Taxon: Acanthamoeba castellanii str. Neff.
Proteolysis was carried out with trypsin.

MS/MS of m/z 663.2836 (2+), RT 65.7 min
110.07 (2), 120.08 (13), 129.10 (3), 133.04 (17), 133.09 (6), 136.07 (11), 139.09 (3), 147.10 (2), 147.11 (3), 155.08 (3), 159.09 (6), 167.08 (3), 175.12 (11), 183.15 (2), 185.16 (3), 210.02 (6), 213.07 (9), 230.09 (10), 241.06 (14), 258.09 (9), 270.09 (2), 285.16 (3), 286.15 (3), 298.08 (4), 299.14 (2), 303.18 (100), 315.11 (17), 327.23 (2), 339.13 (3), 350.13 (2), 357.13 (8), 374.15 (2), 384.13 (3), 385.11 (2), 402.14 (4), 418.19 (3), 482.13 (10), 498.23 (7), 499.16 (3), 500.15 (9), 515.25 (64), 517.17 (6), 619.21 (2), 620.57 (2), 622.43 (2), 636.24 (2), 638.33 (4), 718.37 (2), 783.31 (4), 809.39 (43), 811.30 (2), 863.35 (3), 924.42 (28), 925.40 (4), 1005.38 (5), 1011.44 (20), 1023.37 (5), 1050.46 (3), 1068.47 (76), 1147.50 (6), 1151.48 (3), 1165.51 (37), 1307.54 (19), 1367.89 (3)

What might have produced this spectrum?
C(cam)PGSDFFPDQR
Confidence: 99%

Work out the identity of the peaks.
175.12: y1
303.18: y2
515.25: y4
809.39: y6
924.42: y7
1011.44: y8
1068.47: y9
1165.51: y10
258.09: b2
315.11: b3
402.14: b4
517.17: b5
811.30: b7
1023.37: b9
285.16: y2-18
286.15: y2-17
498.23: y4-17
1050.46: y9-18
1147.50: y10-18
384.13: b4-18
499.16: b5-18
1005.38: b9-18
133.04: a1
230.09: a2
374.15: a4
783.31: a7
155.08: int PG
350.13: int SDF
120.08: imm(F)

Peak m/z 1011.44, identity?
At m/z 1011.44 the ion is y8, which denotes the last 8 residues (SDFFPDQR), charge 1+.